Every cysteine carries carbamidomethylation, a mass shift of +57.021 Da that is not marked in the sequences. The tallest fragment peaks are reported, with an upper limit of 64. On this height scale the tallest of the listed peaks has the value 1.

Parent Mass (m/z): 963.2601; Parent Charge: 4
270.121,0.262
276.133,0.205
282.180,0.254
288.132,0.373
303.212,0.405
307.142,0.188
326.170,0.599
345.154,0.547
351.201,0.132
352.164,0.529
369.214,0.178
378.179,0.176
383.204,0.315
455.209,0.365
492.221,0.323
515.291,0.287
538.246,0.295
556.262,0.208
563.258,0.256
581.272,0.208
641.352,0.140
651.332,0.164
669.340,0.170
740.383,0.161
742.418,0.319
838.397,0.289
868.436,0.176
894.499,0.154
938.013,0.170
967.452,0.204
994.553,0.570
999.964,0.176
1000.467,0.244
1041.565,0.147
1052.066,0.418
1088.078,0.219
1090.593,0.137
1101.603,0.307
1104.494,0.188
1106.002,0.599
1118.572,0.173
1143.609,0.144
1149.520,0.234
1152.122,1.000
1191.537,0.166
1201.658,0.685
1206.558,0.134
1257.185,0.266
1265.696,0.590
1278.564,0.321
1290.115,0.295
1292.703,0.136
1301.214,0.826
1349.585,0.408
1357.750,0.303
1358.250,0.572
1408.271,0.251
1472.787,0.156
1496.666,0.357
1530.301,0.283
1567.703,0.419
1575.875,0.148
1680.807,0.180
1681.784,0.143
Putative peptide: FGFASAPLDETLAQVTVDLSGRPFLVYNVNLPDRK [0.99]
Chemical formula: C176H273N45O52; Error: +0.3 ppm; Share of listed intensity explained: 59%; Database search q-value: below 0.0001; Protein match: Imidazoleglycerol-phosphate dehydratase (hisB, A0A0K2G8G2); Position in protein: 97-131; Measured neutral mass: 3849.011 Da
Labelled peaks: GFA internal 276.133, APL internal 282.180, y2 303.212, PLD internal 326.170, b3 352.164, SAPL internal 369.214, PLDE internal 455.209, b5-18 492.221, y4 515.291, PLDET internal 556.262, b6-18 563.258, b6 581.272, PLDETL internal 669.340, y6 742.418, y15^2+ 894.499, y16^2+ 938.013, y17^2+ 994.553, y18^2+ 1052.066, y29^3+ 1090.593, y19^2+ 1101.603, y20-17^2+ 1143.609, y20^2+ 1152.122, y21^2+ 1201.658, y22-17^2+ 1257.185, y22^2+ 1265.696, y23-17^2+ 1292.703, y23^2+ 1301.214, y24^2+ 1357.750, y24^2+ 13C 1358.250, y25^2+ 1408.271, y26^2+ 1472.787, y27^2+ 1530.301

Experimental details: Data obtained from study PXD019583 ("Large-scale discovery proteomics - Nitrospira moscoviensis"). The sample under study is from Nitrospira moscoviensis. The sample: run type: fraction series; strain: M-1; genome: NZ_CP011801.1; material: cells; medium: NOB mineral salts medium with nitrite; setting: membrane bioreactor, steady state; extract: soluble protein fraction, high pH reversed-phase fractionated; fraction: high pH fraction 8. Digestion was done with trypsin. Acquisition instrument: Q Exactive.